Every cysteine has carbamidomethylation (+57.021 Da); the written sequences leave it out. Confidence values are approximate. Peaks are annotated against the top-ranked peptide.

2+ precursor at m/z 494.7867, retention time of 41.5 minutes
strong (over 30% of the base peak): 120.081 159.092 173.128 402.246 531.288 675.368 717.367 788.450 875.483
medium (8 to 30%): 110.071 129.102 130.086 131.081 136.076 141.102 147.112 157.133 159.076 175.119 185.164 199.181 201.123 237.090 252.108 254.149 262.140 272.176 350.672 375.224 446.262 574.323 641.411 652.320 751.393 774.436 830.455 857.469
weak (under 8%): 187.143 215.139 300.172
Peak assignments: {"y1": 147.112, "y2": 262.140, "y3": 375.224, "y4": 446.262, "y5": 574.323, "y6": 675.368, "y7": 788.450, "y8": 875.483, "b2": 201.123, "y1-18": 129.102, "y1-17": 130.086, "y8-18": 857.469, "a2": 173.128}
Candidate peptides:
1. ISLTQALDK, 0.99
Monoisotopic mass: 987.5601 Da | Error: -1.2 ppm | Intensity explained: 41% | Bonds covered: 8 of 8 | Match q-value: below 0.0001 | Species: Mus musculus | Order not fixed by the main ion series: none

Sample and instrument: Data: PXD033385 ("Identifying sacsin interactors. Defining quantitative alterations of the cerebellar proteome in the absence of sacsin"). Species listed for the study: Homo sapiens and Mus musculus. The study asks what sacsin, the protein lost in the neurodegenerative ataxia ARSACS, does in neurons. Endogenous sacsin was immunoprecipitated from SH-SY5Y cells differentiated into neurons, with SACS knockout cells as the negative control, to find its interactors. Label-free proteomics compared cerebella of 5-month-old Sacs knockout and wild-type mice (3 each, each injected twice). Sample details: strain: C57BL/6; material: cerebellum; genotype: Sacs knockout; extract: whole tissue lysate (8 M urea); method: Orbitrap Exploris 480. The protein sample was treated with trypsin for digestion. For these spectra the fragmentation method was HCD.